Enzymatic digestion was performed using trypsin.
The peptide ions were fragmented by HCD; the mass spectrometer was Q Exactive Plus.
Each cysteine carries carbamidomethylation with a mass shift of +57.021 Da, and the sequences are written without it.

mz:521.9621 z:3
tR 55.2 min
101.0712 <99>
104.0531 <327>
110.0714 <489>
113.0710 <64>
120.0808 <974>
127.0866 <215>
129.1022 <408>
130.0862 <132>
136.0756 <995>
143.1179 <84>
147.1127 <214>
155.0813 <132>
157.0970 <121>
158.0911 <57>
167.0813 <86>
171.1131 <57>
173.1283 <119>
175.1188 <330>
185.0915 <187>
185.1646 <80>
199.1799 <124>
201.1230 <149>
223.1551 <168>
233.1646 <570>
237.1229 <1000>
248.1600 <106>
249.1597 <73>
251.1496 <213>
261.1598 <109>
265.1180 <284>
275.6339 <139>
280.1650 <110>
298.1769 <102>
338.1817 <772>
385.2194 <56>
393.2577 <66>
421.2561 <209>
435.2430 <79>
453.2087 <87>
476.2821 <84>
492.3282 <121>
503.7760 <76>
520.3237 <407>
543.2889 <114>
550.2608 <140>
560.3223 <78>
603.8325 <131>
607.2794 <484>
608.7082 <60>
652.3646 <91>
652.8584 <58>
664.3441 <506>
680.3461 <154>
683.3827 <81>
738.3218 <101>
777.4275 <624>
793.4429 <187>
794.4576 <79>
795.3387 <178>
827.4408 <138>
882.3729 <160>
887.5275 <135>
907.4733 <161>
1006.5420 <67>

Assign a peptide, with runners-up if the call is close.
FLPSLVNLHSAHTK, 99%

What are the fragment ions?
{"y(1)": 147.1127, "y(2)": 248.1600, "y(3)": 385.2194, "y(5)": 543.2889, "y(6)": 680.3461, "y(8)": 907.4733, "y(9)": 1006.5420, "y(9)^2": 503.7760, "y(10)^2": 560.3223, "y(11)^2": 603.8325, "y(12)^2": 652.3646, "y(12)^3": 435.2430, "b(2)": 261.1598, "y(1)-H2O": 129.1022, "y(1)-NH3": 130.0862, "a(2)": 233.1646, "internal-LPS-H2O": 280.1650, "internal-LPS": 298.1769, "immonium H": 110.0714, "immonium F": 120.0808}
Probably mixed in: HIGLVYSGMGPDYR/3 at m/z 522.26, with y(1) 175.1188, b(2) 251.1496, y(2) 338.1817, b(4) 421.2561, y(3) 453.2087, b(5) 520.3237, y(4) 550.2608, y(5) 607.2794, b(6) 683.3827, y(6) 738.3218, b(8) 827.4408, y(8) 882.3729